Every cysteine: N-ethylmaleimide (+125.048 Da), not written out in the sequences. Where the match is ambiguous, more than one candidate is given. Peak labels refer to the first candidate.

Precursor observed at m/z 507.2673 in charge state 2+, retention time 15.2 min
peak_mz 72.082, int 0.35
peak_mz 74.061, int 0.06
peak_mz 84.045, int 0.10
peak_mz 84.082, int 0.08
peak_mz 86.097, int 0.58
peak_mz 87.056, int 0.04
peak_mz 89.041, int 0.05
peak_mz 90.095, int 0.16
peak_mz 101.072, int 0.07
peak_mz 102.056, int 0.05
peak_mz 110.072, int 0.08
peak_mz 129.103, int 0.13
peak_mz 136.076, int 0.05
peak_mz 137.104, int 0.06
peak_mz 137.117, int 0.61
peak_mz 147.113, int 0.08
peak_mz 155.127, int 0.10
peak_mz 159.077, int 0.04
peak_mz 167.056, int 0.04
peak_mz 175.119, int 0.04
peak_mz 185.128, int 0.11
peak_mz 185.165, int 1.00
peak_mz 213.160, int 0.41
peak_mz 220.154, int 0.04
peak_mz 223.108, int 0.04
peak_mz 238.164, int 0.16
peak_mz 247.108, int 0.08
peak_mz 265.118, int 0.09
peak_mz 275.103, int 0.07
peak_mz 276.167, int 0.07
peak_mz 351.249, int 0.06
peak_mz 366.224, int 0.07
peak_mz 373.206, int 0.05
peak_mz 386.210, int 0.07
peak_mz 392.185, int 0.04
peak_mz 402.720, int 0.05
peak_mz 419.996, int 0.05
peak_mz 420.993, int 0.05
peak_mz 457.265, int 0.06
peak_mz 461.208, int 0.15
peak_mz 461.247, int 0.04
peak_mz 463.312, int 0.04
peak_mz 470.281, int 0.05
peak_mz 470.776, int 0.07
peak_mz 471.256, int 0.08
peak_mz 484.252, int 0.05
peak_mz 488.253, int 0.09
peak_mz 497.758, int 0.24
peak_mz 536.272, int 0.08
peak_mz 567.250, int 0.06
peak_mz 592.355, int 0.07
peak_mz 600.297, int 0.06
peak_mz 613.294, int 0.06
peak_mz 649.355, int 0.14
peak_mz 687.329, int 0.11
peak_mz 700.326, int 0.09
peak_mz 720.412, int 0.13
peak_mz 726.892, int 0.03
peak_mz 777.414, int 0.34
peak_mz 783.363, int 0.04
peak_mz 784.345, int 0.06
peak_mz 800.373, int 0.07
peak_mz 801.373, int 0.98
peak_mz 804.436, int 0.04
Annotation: y1 +R[+10.0083] at 185.128, y4 +ANT at 471.256, y5 +E at 600.297, y6 +S at 687.329, y7 +N at 801.373, b2 +LV at 213.160, y7-H2O at 783.363, y7-NH3 at 784.345, y7-H2O++ at 392.185, a2 at 185.165, V immonium at 72.082, T immonium at 74.061, E-H2O immonium at 84.045, L/I immonium at 86.097, N immonium at 87.056, E immonium at 102.056
Best candidate: LVNSEANTR[+10.0083]
Assignment confidence: confident
Modifications: a heavy SILAC label on R9; Molecular formula: C34[13C]6H70N10[15N]4O16; Explained intensity: 48%; Bonds covered: 5 of 8; Protein's organism: Drosophila melanogaster; Observed mass: 1012.520 Da; Residues whose order the peaks leave open: L1-V2, A6-T8

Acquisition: The sample was obtained from Drosophila melanogaster. Conditions of this sample: strain: S2R+; material: cells; silac mix: Hakai knockdown (heavy) vs lacZ control knockdown (light), forward. Protease: trypsin. The spectra come from Q Exactive Plus, and fragmentation was by HCD.